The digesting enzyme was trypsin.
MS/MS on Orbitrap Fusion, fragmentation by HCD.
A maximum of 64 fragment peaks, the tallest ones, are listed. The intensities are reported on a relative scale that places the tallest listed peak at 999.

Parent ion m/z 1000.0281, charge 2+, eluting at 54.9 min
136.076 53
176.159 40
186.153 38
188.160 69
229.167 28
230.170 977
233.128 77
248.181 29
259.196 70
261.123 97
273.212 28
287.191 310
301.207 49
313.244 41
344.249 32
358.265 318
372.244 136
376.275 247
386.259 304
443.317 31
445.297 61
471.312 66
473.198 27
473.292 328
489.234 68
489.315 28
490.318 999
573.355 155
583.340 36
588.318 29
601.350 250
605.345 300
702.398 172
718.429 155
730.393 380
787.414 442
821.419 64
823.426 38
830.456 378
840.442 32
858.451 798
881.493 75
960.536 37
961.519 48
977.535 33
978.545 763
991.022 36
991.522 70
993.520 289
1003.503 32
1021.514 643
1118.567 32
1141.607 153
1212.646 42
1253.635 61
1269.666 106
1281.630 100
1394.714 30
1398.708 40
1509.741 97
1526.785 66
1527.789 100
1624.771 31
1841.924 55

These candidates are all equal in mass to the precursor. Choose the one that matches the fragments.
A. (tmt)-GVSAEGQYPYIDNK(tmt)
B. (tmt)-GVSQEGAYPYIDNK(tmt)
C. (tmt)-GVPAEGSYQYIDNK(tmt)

B fits best.

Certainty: 99%
Annotation:
mz,ion
490.32,y2
230.17,intact tag
858.45,b7
978.55,y6
1021.51,b8
787.41,b6
730.39,b5
830.46,a7
473.29,b3
358.27,a2
287.19,b1
386.26,b2
605.35,y3
993.52,a8
601.35,b4
376.28,y1
702.40,a5
718.43,y4
573.36,a4
1141.61,y7
1269.67,y9
1281.63,b10
261.12,int(YP)
1509.74,b12
233.13,int(YP-CO)
881.49,y5
991.52,precursor-NH3^2
259.20,a1
489.23,int(PYID)
445.30,a3
1253.64,a10
136.08,imm(Y)
961.52,y6-NH3
1212.65,y8
1398.71,y10
960.54,y6-H2O
583.34,b4-H2O
991.02,precursor-H2O^2
1003.50,b8-H2O
1118.57,b9
840.44,b7-H2O
1394.71,b11
588.32,y3-NH3